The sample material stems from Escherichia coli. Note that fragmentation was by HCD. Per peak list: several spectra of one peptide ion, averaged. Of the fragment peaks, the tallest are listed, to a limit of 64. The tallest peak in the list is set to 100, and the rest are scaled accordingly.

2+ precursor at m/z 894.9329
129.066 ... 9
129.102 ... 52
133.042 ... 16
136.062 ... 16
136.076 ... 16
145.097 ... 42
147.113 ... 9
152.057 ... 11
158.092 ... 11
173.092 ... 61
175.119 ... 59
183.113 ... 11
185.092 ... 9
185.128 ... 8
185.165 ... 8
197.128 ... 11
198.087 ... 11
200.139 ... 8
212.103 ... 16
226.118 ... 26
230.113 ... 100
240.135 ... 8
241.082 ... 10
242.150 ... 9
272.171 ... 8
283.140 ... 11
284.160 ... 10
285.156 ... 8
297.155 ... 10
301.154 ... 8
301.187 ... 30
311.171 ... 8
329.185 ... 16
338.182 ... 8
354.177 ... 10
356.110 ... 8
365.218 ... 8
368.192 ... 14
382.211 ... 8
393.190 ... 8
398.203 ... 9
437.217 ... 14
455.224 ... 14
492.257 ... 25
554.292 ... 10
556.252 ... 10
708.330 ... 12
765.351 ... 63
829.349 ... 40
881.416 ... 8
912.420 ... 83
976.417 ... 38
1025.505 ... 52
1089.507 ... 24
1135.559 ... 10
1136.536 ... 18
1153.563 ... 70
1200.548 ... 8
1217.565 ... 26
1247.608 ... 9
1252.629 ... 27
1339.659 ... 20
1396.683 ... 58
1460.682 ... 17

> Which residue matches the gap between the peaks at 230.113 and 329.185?
The residue mass of valine (V) is 99.068, which matches the gap of 99.072.

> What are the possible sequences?
  TAGVGSVQLFGSEYAM[+15.9949]R, 99%

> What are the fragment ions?
129.066 [internal AG], 136.076 [immonium Y], 145.097 [a2], 158.092 [y1-NH3], 173.092 [b2], 175.119 [y1], 212.103 [b3-H2O], 230.113 [b3], 242.150 [internal QL], 285.156 [internal AGVG], 301.154 [internal GVGS], 301.187 [a4], 311.171 [b4-H2O], 329.185 [b4], 368.192 [b5-H2O], 393.190 [y3], 455.224 [b6-H2O], 492.257 [y4-CH4SO], 554.292 [b7-H2O], 556.252 [y4], 708.330 [y6-CH4SO], 765.351 [y7-CH4SO], 829.349 [y7], 912.420 [y8-CH4SO], 976.417 [y8], 1025.505 [y9-CH4SO], 1089.507 [y9], 1153.563 [y10-CH4SO], 1200.548 [y10-NH3], 1217.565 [y10], 1252.629 [y11-CH4SO], 1339.659 [y12-CH4SO], 1396.683 [b14], 1460.682 [y13]

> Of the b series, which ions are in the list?
b2, b3, b4 and b14.

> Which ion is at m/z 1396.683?
Ion b14 is the peak at m/z 1396.683: the first 14 residues (TAGVGSVQLFGSEY), charge 1+.